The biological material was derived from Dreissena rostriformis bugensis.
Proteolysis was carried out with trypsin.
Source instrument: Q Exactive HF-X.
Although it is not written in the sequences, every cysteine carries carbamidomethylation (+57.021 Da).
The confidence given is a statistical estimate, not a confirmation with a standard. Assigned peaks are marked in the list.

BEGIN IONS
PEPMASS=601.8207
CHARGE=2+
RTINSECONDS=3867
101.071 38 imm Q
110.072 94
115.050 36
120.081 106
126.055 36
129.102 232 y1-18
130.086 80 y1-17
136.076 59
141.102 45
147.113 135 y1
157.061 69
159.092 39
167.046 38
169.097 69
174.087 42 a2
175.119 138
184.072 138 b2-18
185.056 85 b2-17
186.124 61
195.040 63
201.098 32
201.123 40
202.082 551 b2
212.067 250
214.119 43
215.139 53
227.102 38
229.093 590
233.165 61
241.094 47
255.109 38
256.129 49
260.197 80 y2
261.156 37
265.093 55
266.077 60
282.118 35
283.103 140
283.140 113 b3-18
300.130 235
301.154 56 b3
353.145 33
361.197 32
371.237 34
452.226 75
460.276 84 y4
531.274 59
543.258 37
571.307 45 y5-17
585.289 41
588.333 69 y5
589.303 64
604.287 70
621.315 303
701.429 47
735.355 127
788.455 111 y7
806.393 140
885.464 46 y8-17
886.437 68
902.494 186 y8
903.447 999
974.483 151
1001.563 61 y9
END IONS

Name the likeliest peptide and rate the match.
SNVNSLQAELK
Reliability: very high, 99%

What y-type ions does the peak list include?
y1, y2, y4, y5, y7, y8 and y9.